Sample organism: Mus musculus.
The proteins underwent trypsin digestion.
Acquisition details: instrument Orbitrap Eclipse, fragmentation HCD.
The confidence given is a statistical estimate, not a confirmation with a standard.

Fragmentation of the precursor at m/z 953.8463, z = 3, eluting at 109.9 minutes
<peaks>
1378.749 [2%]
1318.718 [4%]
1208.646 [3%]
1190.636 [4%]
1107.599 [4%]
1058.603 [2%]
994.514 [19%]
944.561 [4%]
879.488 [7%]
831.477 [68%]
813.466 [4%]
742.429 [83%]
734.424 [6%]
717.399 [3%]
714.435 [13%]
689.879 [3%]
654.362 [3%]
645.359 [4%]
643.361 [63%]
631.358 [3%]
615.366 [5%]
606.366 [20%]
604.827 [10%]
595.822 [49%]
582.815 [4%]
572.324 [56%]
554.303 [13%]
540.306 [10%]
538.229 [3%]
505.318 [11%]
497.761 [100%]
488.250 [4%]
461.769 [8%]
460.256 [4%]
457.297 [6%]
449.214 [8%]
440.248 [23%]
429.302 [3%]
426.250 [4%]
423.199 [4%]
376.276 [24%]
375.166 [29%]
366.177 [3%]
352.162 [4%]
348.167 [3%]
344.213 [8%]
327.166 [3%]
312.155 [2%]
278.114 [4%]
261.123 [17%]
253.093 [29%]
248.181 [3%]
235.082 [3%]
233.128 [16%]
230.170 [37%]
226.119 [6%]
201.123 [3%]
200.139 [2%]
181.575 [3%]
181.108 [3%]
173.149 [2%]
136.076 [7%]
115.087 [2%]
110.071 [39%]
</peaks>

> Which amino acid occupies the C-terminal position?
The residue is lysine (K).

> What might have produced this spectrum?
[+229.1629]-NLDAVHDITVAYPYNIPQTEK[+229.1629]
Confidence in the match: 99%

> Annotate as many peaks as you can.
376.276	y1
505.318	y2
606.366	y3
734.424	y4
831.477	y5
944.561	y6
1058.603	y7
1318.718	y9
344.213	b1
457.297	b2
572.324	b3
643.361	b4
742.429	b5
879.488	b6
440.248	b6 2+
994.514	b7
497.761	b7 2+
1107.599	b8
554.303	b8 2+
1208.646	b9
604.827	b9 2+
654.362	b10 2+
1378.749	b11
689.879	b11 2+
717.399	y4-NH3
813.466	y5-H2O
1190.636	b9-H2O
595.822	b9-H2O 2+
645.359	b10-H2O 2+
429.302	a2
615.366	a4
714.435	a5
201.123	internal TV
226.119	internal PQ
233.128	internal YP-CO
253.093	internal HD
261.123	internal YP
278.114	internal YN
327.166	internal PQT
352.162	internal VHD
366.177	internal HDI
375.166	internal PYN
423.199	internal DAVH
488.250	internal PYNI
538.229	internal YPYN
110.071	imm(H)
136.076	imm(Y)
230.170	whole tag

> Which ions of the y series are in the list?
y1, y2, y3, y4, y5, y6, y7 and y9.

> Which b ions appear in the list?
b1, b2, b3, b4, b5, b6, b7, b8, b9, b10 and b11.